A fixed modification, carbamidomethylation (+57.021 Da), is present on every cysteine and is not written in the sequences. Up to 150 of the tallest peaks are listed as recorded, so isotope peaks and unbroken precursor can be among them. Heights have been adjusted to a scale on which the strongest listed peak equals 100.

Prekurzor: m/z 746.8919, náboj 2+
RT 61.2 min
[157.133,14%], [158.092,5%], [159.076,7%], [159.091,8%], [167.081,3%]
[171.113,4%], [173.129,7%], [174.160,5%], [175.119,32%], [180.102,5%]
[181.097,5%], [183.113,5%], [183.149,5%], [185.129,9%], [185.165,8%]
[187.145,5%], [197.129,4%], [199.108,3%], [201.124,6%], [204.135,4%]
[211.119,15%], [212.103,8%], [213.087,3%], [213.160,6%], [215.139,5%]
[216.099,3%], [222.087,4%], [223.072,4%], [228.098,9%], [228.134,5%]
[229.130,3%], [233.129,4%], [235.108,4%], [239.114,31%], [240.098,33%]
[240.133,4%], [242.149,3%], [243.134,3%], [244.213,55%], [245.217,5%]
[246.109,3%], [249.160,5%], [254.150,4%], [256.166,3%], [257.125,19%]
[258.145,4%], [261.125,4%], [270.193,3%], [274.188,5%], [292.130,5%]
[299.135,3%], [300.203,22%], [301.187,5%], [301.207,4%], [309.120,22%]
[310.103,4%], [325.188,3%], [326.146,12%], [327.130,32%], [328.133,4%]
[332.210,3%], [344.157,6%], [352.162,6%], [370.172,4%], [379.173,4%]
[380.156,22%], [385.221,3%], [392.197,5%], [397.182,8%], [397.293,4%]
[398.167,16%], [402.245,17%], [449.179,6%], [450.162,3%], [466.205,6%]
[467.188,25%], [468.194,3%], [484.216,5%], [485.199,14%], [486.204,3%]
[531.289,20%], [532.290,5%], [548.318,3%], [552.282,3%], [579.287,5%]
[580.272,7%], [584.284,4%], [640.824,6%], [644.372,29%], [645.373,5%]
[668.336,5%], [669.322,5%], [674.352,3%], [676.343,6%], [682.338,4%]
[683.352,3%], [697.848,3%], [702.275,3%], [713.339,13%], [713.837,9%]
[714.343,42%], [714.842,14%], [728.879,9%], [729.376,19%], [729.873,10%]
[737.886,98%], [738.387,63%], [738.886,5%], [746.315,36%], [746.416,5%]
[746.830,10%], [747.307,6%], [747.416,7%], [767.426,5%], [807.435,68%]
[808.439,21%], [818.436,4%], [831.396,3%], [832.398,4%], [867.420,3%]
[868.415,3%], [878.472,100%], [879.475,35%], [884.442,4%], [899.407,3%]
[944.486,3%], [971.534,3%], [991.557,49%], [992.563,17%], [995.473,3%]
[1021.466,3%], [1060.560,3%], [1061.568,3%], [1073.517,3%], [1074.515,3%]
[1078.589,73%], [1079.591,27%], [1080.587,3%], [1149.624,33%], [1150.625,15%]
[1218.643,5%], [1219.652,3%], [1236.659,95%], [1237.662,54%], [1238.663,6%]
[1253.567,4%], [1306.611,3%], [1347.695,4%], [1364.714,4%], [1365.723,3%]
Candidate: QQSASLAYLEQVR
How sure: confident
PTMs: none; Mass error: +0.7 ppm; Bonds covered: 12 of 12; Organism: Entamoeba histolytica; Precursor neutral mass: 1491.769 Da; Residues whose order the peaks leave open: none
Marked peaks: int LA-CO 157.133, y1-NH3 158.092, int SA 159.076, int SL-CO 173.129, y1 175.119, int SL-H2O 183.113, int LA 185.129, int SL 201.124, int LE-CO 215.139, int QS 216.099, int SAS-H2O 228.098, int QV 228.134, a2 229.130, int AY 235.108, b2-H2O 239.114, b2-NH3 240.098, int LE 243.134, int SAS 246.109, b2 257.125, y2 274.188, b3-H2O 326.146, b3-NH3 327.130, b3-NH3 13C 328.133, b3 344.157, y3-NH3 385.221, b4-H2O 397.182, b4-NH3 398.167, y3 402.245, b5-H2O 484.216, b5-NH3 485.199, b5-NH3 13C 486.204, y4 531.289, y4 13C 532.290, y5 644.372, y5 13C 645.373, b7-H2O 668.336, b7-NH3 669.322, y12-NH3(2+) 674.352, parent-H2O(2+) 737.886, parent-H2O(2+) 13C 738.387, parent-H2O(2+) 13C2 738.886, y6 807.435, y6 13C 808.439, b8-H2O 831.396, y7 878.472, y7 13C 879.475, b9-H2O 944.486, y8 991.557, y8 13C 992.563, y9-NH3 1061.568, b10-H2O 1073.517, b10-H2O 13C 1074.515, y9 1078.589, y9 13C 1079.591, y9 13C2 1080.587, y10 1149.624, y10 13C 1150.625, y11-H2O 1218.643, y11-H2O 13C 1219.652, y11 1236.659, y11 13C 1237.662, y11 13C2 1238.663, y12-NH3 1347.695, y12 1364.714, y12 13C 1365.723

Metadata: Species: Entamoeba histolytica HM-1:IMSS. Peptides were generated by digestion with trypsin. Spectra from Orbitrap Fusion Lumos.